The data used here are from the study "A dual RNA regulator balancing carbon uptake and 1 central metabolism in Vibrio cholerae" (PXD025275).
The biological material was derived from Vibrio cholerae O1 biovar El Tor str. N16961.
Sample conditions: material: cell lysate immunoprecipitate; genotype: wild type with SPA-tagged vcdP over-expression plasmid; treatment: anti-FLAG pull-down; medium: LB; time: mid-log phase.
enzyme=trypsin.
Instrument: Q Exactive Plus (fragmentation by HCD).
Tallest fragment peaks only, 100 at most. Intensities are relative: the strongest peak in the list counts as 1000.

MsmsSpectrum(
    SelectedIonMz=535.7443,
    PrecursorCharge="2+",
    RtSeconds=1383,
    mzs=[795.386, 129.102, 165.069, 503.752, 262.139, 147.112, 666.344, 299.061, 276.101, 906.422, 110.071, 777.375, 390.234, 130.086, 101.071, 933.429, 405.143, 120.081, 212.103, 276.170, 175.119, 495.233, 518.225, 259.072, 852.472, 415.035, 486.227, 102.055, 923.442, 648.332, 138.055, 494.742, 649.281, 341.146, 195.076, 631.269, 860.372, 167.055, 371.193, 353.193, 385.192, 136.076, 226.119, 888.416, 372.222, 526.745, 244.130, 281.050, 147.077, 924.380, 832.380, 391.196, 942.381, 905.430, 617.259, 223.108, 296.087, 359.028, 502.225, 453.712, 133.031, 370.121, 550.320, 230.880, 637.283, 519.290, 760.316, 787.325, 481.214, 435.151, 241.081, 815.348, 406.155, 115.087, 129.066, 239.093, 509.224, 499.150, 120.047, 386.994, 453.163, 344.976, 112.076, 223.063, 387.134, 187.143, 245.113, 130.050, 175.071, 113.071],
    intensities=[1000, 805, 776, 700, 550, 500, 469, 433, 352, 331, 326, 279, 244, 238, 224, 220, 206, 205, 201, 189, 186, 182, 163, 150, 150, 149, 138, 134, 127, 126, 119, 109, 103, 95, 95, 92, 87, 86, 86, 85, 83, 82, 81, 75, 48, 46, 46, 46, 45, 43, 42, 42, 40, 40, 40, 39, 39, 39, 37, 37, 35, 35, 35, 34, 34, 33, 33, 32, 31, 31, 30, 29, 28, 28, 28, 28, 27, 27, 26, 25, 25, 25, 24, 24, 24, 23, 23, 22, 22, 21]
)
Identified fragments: y1+ +K = 147.112, y2+ +D = 262.139, y3+ +K = 390.234, y5+ +EF = 666.344, y6+ +E = 795.386, y7+ +Q = 923.442, b2+ +M[+15.9949]Q = 276.101, b3+ +E = 405.143, b7+ = 924.380, y1-H2O+ = 129.102, y1-NH3+ = 130.086, y2-H2O+ = 244.130, y2-NH3+ = 245.113, y3-H2O+ = 372.222, y4-H2O+ = 519.290, y5-H2O+ = 648.332, y6-H2O+ = 777.375, y7-H2O+ = 905.430, y7-NH3+ = 906.422, y7-NH3++ = 453.712, b2-CH4SO+ = 212.103, b2-NH3+ = 259.072, b3-CH4SO+ = 341.146, b3-H2O+ = 387.134, b5-CH4SO+ = 617.259, b7-CH4SO+ = 860.372, a1+ = 120.047, int(FK) = 276.170, int(FKD) = 391.196, Imm-Q = 101.071, Imm-E = 102.055, Imm-F = 120.081
Best candidate: M[+15.9949]QEEFKDK
Probability correct: 0.99
Mods: oxidation on M1; Mass error: -0.9 ppm; Bonds covered: 6 of 7; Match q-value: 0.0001; Measured neutral mass: 1069.474 Da